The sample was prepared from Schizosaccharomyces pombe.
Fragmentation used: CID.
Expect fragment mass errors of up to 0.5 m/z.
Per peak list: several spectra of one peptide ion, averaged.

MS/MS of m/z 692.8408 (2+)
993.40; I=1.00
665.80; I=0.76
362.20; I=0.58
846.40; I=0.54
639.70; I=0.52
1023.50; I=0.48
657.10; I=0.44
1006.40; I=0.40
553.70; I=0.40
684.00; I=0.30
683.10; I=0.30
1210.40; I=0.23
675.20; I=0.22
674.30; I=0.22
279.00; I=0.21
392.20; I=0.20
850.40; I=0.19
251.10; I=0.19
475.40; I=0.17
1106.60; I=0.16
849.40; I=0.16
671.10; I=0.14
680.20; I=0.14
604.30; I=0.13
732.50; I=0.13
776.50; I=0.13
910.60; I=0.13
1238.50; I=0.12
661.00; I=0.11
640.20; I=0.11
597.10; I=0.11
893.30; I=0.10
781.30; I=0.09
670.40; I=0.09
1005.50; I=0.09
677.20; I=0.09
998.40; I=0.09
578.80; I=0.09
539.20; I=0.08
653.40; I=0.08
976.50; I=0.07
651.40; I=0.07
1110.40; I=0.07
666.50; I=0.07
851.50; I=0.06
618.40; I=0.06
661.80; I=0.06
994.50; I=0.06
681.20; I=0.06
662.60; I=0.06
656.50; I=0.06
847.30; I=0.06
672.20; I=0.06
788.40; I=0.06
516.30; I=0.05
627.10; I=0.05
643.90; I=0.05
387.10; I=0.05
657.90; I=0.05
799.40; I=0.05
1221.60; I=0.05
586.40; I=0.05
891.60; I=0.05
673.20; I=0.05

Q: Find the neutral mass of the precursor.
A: Using (m/z − 1.00728) × 2, the mass is 1383.667 Da.

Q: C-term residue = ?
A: Lysine (K).

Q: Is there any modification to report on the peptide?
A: Modifications to report: none.

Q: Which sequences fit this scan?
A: DYIFNQEISQK (firm)

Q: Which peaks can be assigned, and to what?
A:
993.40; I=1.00 y_8
665.80; I=0.76 none
362.20; I=0.58 y_3
846.40; I=0.54 y_7
639.70; I=0.52 none
1023.50; I=0.48 b_8
657.10; I=0.44 none
1006.40; I=0.40 b_8-NH3
553.70; I=0.40 y_9 2+
684.00; I=0.30 p-H2O 2+
683.10; I=0.30 none
1210.40; I=0.23 none
675.20; I=0.22 none
674.30; I=0.22 none
279.00; I=0.21 b_2
392.20; I=0.20 b_3
850.40; I=0.19 none
251.10; I=0.19 a_2
475.40; I=0.17 y_4
1106.60; I=0.16 y_9
849.40; I=0.16 none
671.10; I=0.14 none
680.20; I=0.14 none
604.30; I=0.13 y_5
732.50; I=0.13 y_6
776.50; I=0.13 none
910.60; I=0.13 none
1238.50; I=0.12 b_10
661.00; I=0.11 none
640.20; I=0.11 none
597.10; I=0.11 none
893.30; I=0.10 b_7-NH3
781.30; I=0.09 b_6
670.40; I=0.09 none
1005.50; I=0.09 b_8-H2O
677.20; I=0.09 none
998.40; I=0.09 none
578.80; I=0.09 none
539.20; I=0.08 b_4
653.40; I=0.08 b_5
976.50; I=0.07 y_8-NH3
651.40; I=0.07 none
1110.40; I=0.07 b_9
666.50; I=0.07 none
851.50; I=0.06 none
618.40; I=0.06 none
661.80; I=0.06 none
994.50; I=0.06 y_8 M+1
681.20; I=0.06 none
662.60; I=0.06 none
656.50; I=0.06 none
847.30; I=0.06 y_7 M+1
672.20; I=0.06 none
788.40; I=0.06 none
516.30; I=0.05 none
627.10; I=0.05 none
643.90; I=0.05 none
387.10; I=0.05 none
657.90; I=0.05 none
799.40; I=0.05 none
1221.60; I=0.05 b_10-NH3
586.40; I=0.05 y_5-H2O
891.60; I=0.05 none
673.20; I=0.05 none

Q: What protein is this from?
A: Polynucleotide 5'-hydroxyl-kinase grc3 (grc3, Q9UU96), residues 433 to 443.